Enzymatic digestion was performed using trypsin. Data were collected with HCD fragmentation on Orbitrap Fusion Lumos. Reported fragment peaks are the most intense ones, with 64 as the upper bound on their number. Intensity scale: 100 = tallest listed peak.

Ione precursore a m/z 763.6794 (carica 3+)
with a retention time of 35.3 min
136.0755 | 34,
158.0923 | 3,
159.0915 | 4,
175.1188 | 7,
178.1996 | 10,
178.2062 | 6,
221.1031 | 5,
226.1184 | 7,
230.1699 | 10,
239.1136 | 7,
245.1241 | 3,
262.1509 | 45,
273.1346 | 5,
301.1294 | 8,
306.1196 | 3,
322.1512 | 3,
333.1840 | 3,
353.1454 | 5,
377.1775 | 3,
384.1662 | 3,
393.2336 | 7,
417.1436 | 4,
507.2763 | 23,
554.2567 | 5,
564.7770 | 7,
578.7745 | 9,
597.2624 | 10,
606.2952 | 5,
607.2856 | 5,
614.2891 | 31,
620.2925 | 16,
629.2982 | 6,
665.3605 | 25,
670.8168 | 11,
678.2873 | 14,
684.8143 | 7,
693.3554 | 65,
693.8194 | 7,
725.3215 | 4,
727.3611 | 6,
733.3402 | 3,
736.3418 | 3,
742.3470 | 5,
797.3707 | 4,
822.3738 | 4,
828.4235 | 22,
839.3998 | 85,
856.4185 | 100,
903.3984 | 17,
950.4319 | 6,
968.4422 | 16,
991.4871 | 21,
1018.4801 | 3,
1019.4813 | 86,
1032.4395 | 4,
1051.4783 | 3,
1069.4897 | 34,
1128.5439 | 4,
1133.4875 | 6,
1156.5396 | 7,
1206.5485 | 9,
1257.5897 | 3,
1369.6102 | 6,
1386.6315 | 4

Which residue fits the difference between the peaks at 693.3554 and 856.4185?
Gap of 163.0631 observed, consistent with residue mass 163.0633 for tyrosine (Y).

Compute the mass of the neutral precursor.
2288.016 Da, i.e. (m/z − 1.00728) × 3.

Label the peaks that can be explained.
y1 +R = 175.12, y2 +S = 262.15, y3 +D = 377.18, y6 +PGM(+15.99) = 678.29, y8 +PQ = 903.40, y9 +E = 1032.44, y10 +T = 1133.49, b1 +(+229.16)-Y = 393.23, b2 +N = 507.28, b3 +W = 693.36, b4 +Y = 856.42, b5 +Y = 1019.48, b6 +H = 1156.54, b6^2 = 578.77, b7 +T = 1257.59, b7^2 = 629.30, b8 +E = 1386.63, b8^2 = 693.82, b9^2 +P = 742.35, y1-NH3 = 158.09, y2-NH3 = 245.12, y6-CH4SO = 614.29, y9-CH4SO = 968.44, y10-CH4SO = 1069.49, y11-CH4SO = 1206.55, b4-NH3 = 839.40, b7-H2O^2 = 620.29, b8-NH3 = 1369.61, b8-H2O^2 = 684.81, b9-H2O^2 = 733.34, b10-H2O^2 = 797.37, a3 = 665.36, a4 = 828.42, a5 = 991.49, a6 = 1128.54, HT-H2O internal = 221.10, PQ internal = 226.12, HT internal = 239.11, NW-CO internal = 273.13, NW internal = 301.13, PGM(+15.99)D internal = 417.14, immonium Y = 136.08, immonium W = 159.09, intact tag = 230.17

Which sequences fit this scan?
(+229.16)-YNWYYHTEPQPGM(+15.99)DSR
Match confidence: almost certain
Not ruled out: none

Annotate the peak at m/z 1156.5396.
m/z 1156.5396 is b6: the first 6 residues (YNWYYH), charge 1+.